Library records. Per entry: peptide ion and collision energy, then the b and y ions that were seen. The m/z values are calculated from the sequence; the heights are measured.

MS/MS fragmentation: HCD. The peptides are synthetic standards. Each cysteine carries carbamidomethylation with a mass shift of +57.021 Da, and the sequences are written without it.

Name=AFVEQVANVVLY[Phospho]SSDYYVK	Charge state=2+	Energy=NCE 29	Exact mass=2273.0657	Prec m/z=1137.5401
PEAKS
m/z 147.1128 intensidad 3 y1
m/z 219.1128 intensidad 22 b2
m/z 246.1812 intensidad 7 y2
m/z 318.1812 intensidad 22 b3
m/z 409.2445 intensidad 15 y3
m/z 447.2238 intensidad 16 b4
m/z 572.3079 intensidad 23 y4
m/z 575.2824 intensidad 24 b5
m/z 674.3508 intensidad 33 b6
m/z 687.3348 intensidad 6 y5
m/z 745.3879 intensidad 12 b7
m/z 774.3668 intensidad 11 y6
m/z 859.4308 intensidad 12 b8
m/z 861.3989 intensidad 33 y7
m/z 958.4993 intensidad 42 b9
m/z 1057.5676 intensidad 10 b10
m/z 1104.4286 intensidad 35 y8
m/z 1217.5126 intensidad 49 y9
m/z 1316.5811 intensidad 100 y10
m/z 1415.6494 intensidad 16 y11
m/z 1529.6924 intensidad 34 y12
m/z 1600.7295 intensidad 51 y13
m/z 1699.7979 intensidad 11 y14

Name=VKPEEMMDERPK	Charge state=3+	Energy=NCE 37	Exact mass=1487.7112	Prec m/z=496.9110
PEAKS
m/z 147.1128 intensidad 4 y1
m/z 228.1707 intensidad 11 b2
m/z 244.1656 intensidad 16 y2
m/z 265.1583 intensidad 6 y4++
m/z 322.6718 intensidad 1 y5++
m/z 388.1920 intensidad 4 y6++
m/z 400.2667 intensidad 19 y3
m/z 453.7122 intensidad 5 y7++
m/z 518.2335 intensidad 2 y8++
m/z 529.3093 intensidad 100 y4
m/z 582.7548 intensidad 4 y9++
m/z 583.3086 intensidad 2 b5
m/z 631.2812 intensidad 23 y10++
m/z 644.3362 intensidad 58 y5
m/z 695.3287 intensidad 2 y11++
m/z 714.3491 intensidad 2 b6
m/z 775.3767 intensidad 46 y6
m/z 906.4172 intensidad 37 y7
m/z 1035.4598 intensidad 53 y8
m/z 1164.5023 intensidad 37 y9
m/z 1261.5552 intensidad 2 y10

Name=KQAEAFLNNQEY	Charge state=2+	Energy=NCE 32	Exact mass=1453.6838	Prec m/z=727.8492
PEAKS
m/z 182.0812 intensidad 52 y1
m/z 257.1608 intensidad 12 b2
m/z 311.1237 intensidad 8 y2
m/z 328.1979 intensidad 20 b3
m/z 338.1767 intensidad 2 b6++
m/z 394.7187 intensidad 6 b7++
m/z 451.7402 intensidad 4 b8++
m/z 457.2405 intensidad 26 b4
m/z 508.7616 intensidad 26 b9++
m/z 528.2776 intensidad 46 b5
m/z 553.2253 intensidad 4 y4
m/z 572.7909 intensidad 19 b10++
m/z 637.3122 intensidad 10 b11++
m/z 667.2682 intensidad 3 y5
m/z 675.3461 intensidad 100 b6
m/z 780.3522 intensidad 2 y6
m/z 788.4301 intensidad 69 b7
m/z 902.4730 intensidad 40 b8
m/z 1016.5160 intensidad 21 b9
m/z 1144.5746 intensidad 12 b10
m/z 1273.6172 intensidad 4 b11

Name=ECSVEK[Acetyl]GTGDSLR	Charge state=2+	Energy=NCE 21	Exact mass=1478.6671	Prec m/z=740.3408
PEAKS
m/z 175.1190 intensidad 8 y1
m/z 288.2030 intensidad 3 y2
m/z 290.0805 intensidad 17 b2
m/z 375.2350 intensidad 10 y3
m/z 377.1125 intensidad 7 b3
m/z 476.1810 intensidad 8 b4
m/z 490.2620 intensidad 6 y4
m/z 502.7540 intensidad 5 y9++
m/z 547.2834 intensidad 26 y5
m/z 552.2882 intensidad 2 y10++
m/z 595.8042 intensidad 9 y11++
m/z 605.2236 intensidad 11 b5
m/z 648.3311 intensidad 13 y6
m/z 675.8195 intensidad 7 y12++
m/z 705.3526 intensidad 100 y7
m/z 775.3291 intensidad 14 b6
m/z 832.3505 intensidad 2 b7
m/z 875.4581 intensidad 50 y8
m/z 933.3983 intensidad 3 b8
m/z 1004.5007 intensidad 60 y9
m/z 1103.5691 intensidad 12 y10
m/z 1105.4467 intensidad 3 b10
m/z 1190.6012 intensidad 29 y11
m/z 1305.5627 intensidad 2 b12

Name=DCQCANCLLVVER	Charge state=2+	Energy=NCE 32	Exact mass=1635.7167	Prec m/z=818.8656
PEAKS
m/z 175.1190 intensidad 49 y1
m/z 276.0649 intensidad 49 b2
m/z 304.1616 intensidad 49 y2
m/z 403.2299 intensidad 100 y3
m/z 404.1234 intensidad 24 b3
m/z 502.2984 intensidad 71 y4
m/z 564.1541 intensidad 12 b4
m/z 615.3824 intensidad 48 y5
m/z 635.1912 intensidad 6 b5
m/z 728.4665 intensidad 35 y6
m/z 749.2341 intensidad 5 b6
m/z 888.4971 intensidad 48 y7
m/z 909.2648 intensidad 4 b7
m/z 1002.5401 intensidad 86 y8
m/z 1073.5771 intensidad 93 y9
m/z 1233.6078 intensidad 100 y10
m/z 1361.6664 intensidad 30 y11

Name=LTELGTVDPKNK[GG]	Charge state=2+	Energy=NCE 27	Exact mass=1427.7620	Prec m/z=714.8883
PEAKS
m/z 215.1390 intensidad 12 b2
m/z 261.1557 intensidad 5 y1
m/z 344.1816 intensidad 23 b3
m/z 375.1987 intensidad 8 y2
m/z 457.2657 intensidad 7 b4
m/z 503.2936 intensidad 4 y3
m/z 514.2871 intensidad 3 b5
m/z 543.3011 intensidad 4 y9++
m/z 600.3464 intensidad 100 y4
m/z 607.8224 intensidad 4 y10++
m/z 615.3348 intensidad 4 b6
m/z 658.3463 intensidad 5 y11++
m/z 715.3734 intensidad 39 y5
m/z 814.4418 intensidad 12 y6
m/z 829.4302 intensidad 6 b8
m/z 915.4894 intensidad 14 y7
m/z 972.5109 intensidad 47 y8
m/z 1085.5950 intensidad 15 y9
m/z 1168.6208 intensidad 2 b11
m/z 1214.6376 intensidad 6 y10